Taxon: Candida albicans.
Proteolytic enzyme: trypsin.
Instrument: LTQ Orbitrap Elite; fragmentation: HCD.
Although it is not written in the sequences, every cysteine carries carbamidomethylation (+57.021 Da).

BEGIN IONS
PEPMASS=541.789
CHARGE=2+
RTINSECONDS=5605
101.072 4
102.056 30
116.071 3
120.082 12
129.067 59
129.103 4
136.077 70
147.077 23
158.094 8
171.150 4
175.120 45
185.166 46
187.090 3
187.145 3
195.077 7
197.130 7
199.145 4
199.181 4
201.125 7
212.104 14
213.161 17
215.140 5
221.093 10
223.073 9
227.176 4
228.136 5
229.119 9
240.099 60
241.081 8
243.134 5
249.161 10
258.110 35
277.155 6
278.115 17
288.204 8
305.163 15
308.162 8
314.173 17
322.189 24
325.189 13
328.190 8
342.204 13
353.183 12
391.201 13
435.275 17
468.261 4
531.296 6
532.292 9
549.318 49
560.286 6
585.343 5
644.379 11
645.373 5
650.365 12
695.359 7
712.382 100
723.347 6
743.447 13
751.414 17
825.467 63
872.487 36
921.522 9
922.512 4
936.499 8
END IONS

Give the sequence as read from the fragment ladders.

Given a precursor m/z of 541.789 and a charge of 2+, the neutral mass equals 1081.563 Da.

y ladder as read from the C-terminus, with water plus a proton (19.018) as the base:
y1 175.120: +156.102 = R
y2 322.189: +147.069 = F
y3 435.275: +113.086 = L/I
y4 549.318: +114.043 = N
y5 712.382: +163.064 = Y
y6 825.467: +113.085 = L/I
MH+ exceeds the last y ion by 257.10, corresponding to possibly A + W, or E + Q

Sequence with mass gaps: {257.10}LYNLFR. L = Leu or Ile.

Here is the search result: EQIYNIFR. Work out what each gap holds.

EQ weighs 257.101, for the gap of 257.10.
Total: 1081.556 Da calculated, 1081.563 Da from the precursor.

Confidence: 0.99
Ions assigned: 101.072: imm(Q), 102.056: a1, 120.082: imm(F), 136.077: imm(Y), 158.094: y1-NH3, 175.120: y1, 228.136: internal NI, 240.099: b2-H2O, 241.081: b2-NH3, 249.161: internal IY-CO, 258.110: b2, 277.155: internal IY, 278.115: internal YN, 305.163: y2-NH3, 322.189: y2, 353.183: b3-H2O, 391.201: internal IYN, 435.275: y3, 532.292: y4-NH3, 549.318: y4, 695.359: y5-NH3, 712.382: y5, 825.467: y6, 936.499: y7-NH3